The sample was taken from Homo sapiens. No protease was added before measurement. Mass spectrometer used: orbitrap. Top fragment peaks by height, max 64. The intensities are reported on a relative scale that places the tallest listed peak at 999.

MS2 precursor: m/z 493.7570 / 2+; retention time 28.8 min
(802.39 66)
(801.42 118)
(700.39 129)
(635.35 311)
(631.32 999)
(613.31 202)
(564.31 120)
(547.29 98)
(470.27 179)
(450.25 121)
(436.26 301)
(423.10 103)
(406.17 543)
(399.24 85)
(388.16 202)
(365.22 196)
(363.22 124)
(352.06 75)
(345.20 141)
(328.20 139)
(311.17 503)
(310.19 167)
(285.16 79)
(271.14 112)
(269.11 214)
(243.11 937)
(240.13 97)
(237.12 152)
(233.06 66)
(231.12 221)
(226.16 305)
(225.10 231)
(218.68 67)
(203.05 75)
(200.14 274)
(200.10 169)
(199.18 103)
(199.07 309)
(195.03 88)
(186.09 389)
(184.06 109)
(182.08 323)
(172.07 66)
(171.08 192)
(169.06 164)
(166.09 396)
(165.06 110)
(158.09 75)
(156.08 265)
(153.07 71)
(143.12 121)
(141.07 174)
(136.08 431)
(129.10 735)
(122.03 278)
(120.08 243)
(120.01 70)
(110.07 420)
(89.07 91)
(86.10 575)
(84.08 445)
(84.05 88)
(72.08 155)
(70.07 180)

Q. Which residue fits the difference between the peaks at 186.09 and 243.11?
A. The spacing of 57.02 matches glycine (G), whose residue mass is 57.02.

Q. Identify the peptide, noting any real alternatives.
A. ANGLPKHSY (99%)

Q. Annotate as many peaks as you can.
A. 631.32 [y5] | 243.11 [b3] | 86.10 [imm. L/I] | 406.17 [y3] | 84.08 [imm. K-NH3] | 136.08 [imm. Y] | 110.07 [imm. H] | 186.09 [b2] | 182.08 [y1] | 226.16 [PK internal] | 225.10 [b3-H2O] | 269.11 [y2] | 388.16 [y3-H2O] | 613.31 [y5-H2O] | 70.07 [imm. P] | 169.06 [b2-NH3] | 700.39 [b7-H2O] | 363.22 [PKH internal] | 450.25 [PKHS internal] | 564.31 [b6-NH3] | 801.42 [y7] | 285.16 [NGL internal] | 158.09 [a2] | 172.07 [NG internal]

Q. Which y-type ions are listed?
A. y1, y2, y3, y5 and y7.

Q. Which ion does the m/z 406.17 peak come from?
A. The m/z 406.17 peak is y3, meaning the last 3 residues (HSY), charge 1+.

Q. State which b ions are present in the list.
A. b2 and b3.

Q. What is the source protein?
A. Sarcoplasmic/endoplasmic reticulum calcium ATPase regulator ARLN (ARLN, Q8WVX3), residues 36 to 44.